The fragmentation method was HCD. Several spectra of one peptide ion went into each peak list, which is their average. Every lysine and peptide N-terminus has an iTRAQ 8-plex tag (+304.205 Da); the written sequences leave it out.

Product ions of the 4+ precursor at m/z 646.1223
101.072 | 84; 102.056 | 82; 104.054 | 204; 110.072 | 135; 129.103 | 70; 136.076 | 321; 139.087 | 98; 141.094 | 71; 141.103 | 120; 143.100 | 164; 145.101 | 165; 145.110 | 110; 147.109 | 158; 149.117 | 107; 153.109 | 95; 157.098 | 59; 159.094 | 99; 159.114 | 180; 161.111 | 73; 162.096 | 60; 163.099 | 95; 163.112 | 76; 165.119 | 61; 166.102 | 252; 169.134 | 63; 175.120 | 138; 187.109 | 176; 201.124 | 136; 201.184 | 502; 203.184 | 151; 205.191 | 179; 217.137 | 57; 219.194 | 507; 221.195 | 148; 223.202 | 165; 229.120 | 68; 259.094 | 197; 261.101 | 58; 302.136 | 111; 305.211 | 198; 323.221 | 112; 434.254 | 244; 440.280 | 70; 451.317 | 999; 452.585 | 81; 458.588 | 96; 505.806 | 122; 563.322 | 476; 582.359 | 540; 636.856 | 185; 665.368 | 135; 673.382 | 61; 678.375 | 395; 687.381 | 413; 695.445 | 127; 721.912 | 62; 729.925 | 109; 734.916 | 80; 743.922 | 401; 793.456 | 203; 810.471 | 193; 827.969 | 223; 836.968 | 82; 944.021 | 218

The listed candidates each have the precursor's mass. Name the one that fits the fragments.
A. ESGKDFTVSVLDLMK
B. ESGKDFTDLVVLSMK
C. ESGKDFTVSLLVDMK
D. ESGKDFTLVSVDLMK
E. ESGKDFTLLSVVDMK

D, which is ESGKDFTLVSVDLMK. Series b and y, matched ions: 10 for A, 7 for B, 8 for C, 13 for D and 8 for E.

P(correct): 99%
Explained peaks:
  451.32 y1
  582.36 y2
  695.45 y3
  810.47 y4
  434.25 b1
  505.81 b4²⁺
  563.32 b5²⁺
  636.86 b6²⁺
  687.38 b7²⁺
  743.92 b8²⁺
  793.46 b9²⁺
  836.97 b10²⁺
  944.02 b12²⁺
  678.38 b7-H2O²⁺
  734.92 b8-H2O²⁺
  827.97 b10-H2O²⁺
  159.11 VS-CO internal
  187.11 VS internal
  201.12 DL-CO internal
  229.12 DL internal
  302.14 SVD internal
  102.06 immonium E
  104.05 immonium M
  305.21 tag ion